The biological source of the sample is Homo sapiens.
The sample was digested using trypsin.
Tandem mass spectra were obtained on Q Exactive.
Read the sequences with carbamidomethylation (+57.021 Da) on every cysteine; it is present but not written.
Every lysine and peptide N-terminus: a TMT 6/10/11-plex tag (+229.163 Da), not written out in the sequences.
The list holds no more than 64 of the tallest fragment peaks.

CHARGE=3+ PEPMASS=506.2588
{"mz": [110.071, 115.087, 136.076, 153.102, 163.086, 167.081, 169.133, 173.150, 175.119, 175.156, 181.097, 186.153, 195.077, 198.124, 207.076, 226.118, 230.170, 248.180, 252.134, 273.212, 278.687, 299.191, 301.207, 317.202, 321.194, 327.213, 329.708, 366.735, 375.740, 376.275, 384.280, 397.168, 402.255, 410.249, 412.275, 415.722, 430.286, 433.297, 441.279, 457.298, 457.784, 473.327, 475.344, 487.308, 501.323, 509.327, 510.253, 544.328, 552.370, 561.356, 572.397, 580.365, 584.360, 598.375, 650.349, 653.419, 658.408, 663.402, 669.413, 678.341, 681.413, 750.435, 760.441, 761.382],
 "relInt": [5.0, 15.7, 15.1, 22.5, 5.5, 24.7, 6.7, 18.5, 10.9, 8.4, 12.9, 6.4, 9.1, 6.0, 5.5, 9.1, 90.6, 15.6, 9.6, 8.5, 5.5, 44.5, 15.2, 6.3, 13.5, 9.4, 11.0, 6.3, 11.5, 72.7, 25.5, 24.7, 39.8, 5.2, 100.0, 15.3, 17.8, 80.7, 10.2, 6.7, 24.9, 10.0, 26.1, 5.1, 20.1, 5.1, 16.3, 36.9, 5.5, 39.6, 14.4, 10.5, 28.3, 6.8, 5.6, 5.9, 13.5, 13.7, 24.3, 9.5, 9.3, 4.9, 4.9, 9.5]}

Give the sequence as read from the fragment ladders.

In neutral form, the 3+ precursor at m/z 506.2588 has a mass of 1515.755 Da.

y ions: C-terminus first, starting mass water plus a proton (19.018):
y1 376.275: +357.257 = K(+229.16)
y2 433.297: +57.022 = G
y3 561.356: +128.059 = Q
y4 658.408: +97.052 = P
Last y ion to MH+: 858.35 = a gap that this step does not resolve

b series read N-terminus first; origin at a proton (1.007):
b1 397.168: +396.161 = S(+79.97) with the terminal +229.16
b2 510.253: +113.085 = L/I
b4 678.341: +168.088 = a gap that could be A + P

The complement of y 658.408 lies 181.02 from b 678.341: T(+79.97)

Together the steps give S(+79.97)L[168.088]T(+79.97)PQGK, with each open stretch written as its mass. L = Leu or Ile.

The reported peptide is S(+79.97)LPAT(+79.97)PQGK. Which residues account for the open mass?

168.088 = PA (calculated 168.090)
Calculated mass 1515.751 Da; observed 1515.755 Da.

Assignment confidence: 0.99
Fragment assignments: 230.170 -> intact tag | 321.194 -> y4-NH3²⁺ | 329.708 -> y4²⁺ | 376.275 -> y1 | 397.168 -> b1 | 412.275 -> b2-H3PO4 | 433.297 -> y2 | 509.327 -> b3-H3PO4 | 510.253 -> b2 | 544.328 -> y3-NH3 | 561.356 -> y3 | 580.365 -> b4-H3PO4 | 650.349 -> a4 | 658.408 -> y4 | 678.341 -> b4 | 761.382 -> b5-H3PO4